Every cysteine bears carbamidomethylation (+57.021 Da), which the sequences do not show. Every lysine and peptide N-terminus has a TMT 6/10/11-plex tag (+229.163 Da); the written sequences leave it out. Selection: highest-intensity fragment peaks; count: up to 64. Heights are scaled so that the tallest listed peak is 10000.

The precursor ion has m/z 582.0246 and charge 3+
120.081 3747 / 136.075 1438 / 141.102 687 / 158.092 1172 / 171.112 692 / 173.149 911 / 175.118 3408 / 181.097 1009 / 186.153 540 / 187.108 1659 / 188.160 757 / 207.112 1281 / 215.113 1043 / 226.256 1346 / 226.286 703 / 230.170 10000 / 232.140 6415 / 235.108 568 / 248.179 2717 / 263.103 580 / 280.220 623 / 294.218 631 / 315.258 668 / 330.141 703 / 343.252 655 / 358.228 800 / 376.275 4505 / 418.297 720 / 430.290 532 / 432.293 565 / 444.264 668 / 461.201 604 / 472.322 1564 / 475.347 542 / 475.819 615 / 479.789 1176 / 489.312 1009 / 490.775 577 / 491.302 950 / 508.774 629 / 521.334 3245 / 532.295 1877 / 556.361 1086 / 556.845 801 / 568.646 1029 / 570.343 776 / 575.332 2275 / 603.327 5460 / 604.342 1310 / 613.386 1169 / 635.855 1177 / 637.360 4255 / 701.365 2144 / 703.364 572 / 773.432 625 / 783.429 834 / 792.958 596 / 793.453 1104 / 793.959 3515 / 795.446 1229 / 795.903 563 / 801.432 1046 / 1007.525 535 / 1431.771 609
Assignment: KIYNYLDK (highly likely)
PTMs: only the fixed ones
Theoretical neutral mass: 1743.0539 Da
Mass error: -1.1 ppm
Explained intensity: 20%
Backbone bonds with an ion: 5 of 7
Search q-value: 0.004
Source protein: ATP-dependent clpX-like chaperone, mitochondrial (CLPX, O76031)
Stretches of unproven order: I2-Y3, Y5-L6
Peak annotations:
m/z 376.275: y1
m/z 491.302: y2
m/z 294.218: b1^2
m/z 432.293: b3^2
m/z 489.312: b4^2
m/z 136.075: immonium Y
m/z 230.170: tag ion

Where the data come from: Sample origin: Homo sapiens. Conditions of this sample: strain: SaOS-2; material: osteosarcoma cells; tmt mix: MST4 overexpression and empty vector control, three replicates each. Proteolysis was carried out with trypsin. Instrument: Orbitrap Fusion (fragmentation by HCD).